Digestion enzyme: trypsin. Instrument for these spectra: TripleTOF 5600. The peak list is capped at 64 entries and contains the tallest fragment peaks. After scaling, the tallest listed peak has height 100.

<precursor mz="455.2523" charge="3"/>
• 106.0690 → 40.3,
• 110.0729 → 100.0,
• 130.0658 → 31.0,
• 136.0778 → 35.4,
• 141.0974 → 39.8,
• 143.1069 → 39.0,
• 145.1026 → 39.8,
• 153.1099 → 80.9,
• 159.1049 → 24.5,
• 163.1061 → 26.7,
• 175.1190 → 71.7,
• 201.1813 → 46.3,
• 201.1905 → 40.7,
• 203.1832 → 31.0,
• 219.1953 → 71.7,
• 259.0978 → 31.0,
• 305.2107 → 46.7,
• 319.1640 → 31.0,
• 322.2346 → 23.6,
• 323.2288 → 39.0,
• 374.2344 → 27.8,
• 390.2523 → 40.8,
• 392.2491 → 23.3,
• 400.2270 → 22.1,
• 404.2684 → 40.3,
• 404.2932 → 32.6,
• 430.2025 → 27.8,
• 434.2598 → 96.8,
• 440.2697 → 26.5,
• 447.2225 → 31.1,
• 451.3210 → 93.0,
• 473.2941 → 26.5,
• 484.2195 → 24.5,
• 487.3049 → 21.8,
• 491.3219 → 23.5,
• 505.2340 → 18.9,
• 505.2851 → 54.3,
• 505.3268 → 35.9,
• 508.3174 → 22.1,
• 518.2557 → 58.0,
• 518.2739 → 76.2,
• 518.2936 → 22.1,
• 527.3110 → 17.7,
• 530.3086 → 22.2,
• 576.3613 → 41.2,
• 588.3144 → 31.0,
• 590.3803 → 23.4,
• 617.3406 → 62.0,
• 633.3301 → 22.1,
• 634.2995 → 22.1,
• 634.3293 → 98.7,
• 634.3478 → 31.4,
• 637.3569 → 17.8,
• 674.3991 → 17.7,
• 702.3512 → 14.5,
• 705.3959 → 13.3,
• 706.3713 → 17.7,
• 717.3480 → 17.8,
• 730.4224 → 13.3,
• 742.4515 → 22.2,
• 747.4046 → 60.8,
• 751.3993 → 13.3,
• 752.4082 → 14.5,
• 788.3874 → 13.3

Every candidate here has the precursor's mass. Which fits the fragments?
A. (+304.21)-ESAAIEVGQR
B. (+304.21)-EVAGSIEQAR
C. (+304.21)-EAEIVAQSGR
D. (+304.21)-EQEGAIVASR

C, sequence (+304.21)-EAEIVAQSGR.

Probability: 0.99
Assignments:
mz,ion
175.1190,y1
447.2225,y4
518.2739,y5
617.3406,y6
730.4224,y7
434.2598,b1
505.2851,b2
634.3293,b3
747.4046,b4
430.2025,y4-17
305.2107,intact tag